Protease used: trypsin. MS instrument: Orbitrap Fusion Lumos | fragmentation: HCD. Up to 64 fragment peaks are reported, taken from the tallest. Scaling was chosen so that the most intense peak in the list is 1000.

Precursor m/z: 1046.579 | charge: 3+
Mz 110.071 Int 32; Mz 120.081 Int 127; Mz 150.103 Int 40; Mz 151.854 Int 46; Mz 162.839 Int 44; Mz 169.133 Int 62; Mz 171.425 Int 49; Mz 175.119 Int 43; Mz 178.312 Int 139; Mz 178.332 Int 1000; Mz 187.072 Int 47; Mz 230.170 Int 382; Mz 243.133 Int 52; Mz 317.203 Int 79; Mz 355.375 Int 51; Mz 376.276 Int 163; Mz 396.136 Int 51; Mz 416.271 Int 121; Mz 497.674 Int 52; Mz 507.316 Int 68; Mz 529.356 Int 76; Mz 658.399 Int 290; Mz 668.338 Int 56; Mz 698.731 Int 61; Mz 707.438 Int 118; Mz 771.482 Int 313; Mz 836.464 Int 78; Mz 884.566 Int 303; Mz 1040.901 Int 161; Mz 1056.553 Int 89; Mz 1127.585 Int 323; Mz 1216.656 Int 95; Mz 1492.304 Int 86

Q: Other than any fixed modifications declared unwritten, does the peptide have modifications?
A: Yes. Reportable: a TMT 6/10/11-plex tag on the N-terminus, a TMT 6/10/11-plex tag on K12, deamidation on N17 and a TMT 6/10/11-plex tag on K21.

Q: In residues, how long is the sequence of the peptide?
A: Number of residues: 21.

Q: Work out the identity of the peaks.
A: whole tag (230.170) | internal LE (243.133) | b1 (317.203) | y1 (376.276) | b2 (416.271) | y2 (507.316) | b3 (529.356) | b4 (658.399) | y4 (707.438) | b5 (771.482) | y10^2 (836.464) | b6 (884.566) | precursor-NH3^3 (1040.901) | y7 (1056.553) | y15^2 (1127.585)

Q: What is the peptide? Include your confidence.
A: (tmt)-SVLELIPELNEK(tmt)EEAYN(deam)SLMK(tmt)
ID confidence: 90%
Runners-up: (tmt)-SVLELIPELN(deam)EK(tmt)EEAYNSLMK(tmt) (5%)
The site of the modification is ambiguous.

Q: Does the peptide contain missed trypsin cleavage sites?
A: Total missed: 1 (after K12).